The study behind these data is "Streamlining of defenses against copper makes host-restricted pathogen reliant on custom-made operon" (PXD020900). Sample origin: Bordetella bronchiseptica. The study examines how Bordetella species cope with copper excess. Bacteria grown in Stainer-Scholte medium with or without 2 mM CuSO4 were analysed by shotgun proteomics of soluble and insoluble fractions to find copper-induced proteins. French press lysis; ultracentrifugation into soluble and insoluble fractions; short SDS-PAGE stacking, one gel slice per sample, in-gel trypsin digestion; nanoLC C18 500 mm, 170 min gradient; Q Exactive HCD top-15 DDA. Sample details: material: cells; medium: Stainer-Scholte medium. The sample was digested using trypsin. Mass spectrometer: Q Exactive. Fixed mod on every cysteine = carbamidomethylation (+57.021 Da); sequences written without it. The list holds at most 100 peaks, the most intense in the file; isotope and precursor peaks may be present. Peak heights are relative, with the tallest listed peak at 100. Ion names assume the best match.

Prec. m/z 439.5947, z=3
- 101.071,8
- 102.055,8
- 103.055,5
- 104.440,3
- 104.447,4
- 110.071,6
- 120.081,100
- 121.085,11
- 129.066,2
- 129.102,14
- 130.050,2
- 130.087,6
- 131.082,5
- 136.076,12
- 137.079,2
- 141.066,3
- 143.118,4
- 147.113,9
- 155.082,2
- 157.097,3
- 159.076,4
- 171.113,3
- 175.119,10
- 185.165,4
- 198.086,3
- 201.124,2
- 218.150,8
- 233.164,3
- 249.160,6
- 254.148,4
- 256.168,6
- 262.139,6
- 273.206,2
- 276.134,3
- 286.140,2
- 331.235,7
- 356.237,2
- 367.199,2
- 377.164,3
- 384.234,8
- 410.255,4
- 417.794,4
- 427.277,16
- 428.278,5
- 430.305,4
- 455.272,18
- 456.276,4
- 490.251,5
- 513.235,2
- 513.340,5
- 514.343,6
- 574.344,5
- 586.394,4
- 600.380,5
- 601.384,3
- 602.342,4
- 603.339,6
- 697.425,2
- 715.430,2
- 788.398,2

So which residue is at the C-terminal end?
Lysine (K).

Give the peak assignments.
{"147.113": "y1 +K", "218.150": "y2 +A", "331.235": "y3 +I", "430.305": "y4 +V", "586.394": "y6 +GV", "715.430": "y7 +E", "384.234": "b3 +RVQ", "455.272": "b4 +A", "602.342": "b5 +F", "788.398": "b7 +EG", "129.102": "y1-H2O", "130.087": "y1-NH3", "201.124": "y2-NH3", "697.425": "y7-H2O", "356.237": "a3", "427.277": "a4", "574.344": "a5", "157.097": "GV internal", "286.140": "EGV internal", "101.071": "Q immonium", "102.055": "E immonium", "120.081": "F immonium", "121.085": "F immonium M+1", "428.278": "a4 M+1", "456.276": "b4 M+1"}

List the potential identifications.
  RVQAFEGVVIAK: 0.99